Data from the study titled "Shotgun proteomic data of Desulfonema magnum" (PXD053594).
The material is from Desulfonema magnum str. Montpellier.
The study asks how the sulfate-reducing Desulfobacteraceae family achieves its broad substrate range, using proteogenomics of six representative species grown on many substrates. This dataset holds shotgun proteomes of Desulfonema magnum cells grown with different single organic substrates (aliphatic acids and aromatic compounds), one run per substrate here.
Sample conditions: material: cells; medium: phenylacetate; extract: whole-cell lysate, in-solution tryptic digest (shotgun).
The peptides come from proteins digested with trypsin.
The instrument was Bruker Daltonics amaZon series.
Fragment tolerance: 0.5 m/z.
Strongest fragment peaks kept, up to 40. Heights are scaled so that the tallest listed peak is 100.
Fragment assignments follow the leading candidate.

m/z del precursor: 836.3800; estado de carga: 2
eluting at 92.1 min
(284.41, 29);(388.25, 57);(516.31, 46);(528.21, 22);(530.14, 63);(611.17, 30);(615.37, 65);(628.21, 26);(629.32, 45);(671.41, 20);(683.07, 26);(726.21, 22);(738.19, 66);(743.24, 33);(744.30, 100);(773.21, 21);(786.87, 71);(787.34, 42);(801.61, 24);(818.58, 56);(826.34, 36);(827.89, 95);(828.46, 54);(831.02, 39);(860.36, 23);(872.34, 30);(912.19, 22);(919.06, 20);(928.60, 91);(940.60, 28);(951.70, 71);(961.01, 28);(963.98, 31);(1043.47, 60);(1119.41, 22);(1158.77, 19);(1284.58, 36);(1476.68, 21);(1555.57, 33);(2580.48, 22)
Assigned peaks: y3 +VNR (388.25) | y4 +Q (516.31) | y5 +V (615.37) | y6 +Q (743.24) | y8 +QG (928.60) | y9 +D (1043.47) | y12^2+ +WMD (738.19) | y13^2+ +P (786.87) | b5 (629.32) | b6 +D (744.30) | b7 +Q (872.34) | b11 (1284.58) | b5-H2O (611.17) | b6-H2O (726.21) | prec-H2O^2+ (827.89)
Ranking: {"VPWMDDQGQVQVNR": "high"}
Modified residues: none
Calculated mass: 1670.7835 Da
Precursor mass error: -22.7 ppm
Intensity explained: 52%
Bond coverage: 9 of 13
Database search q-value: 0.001
Protein's organism: Desulfonema magnum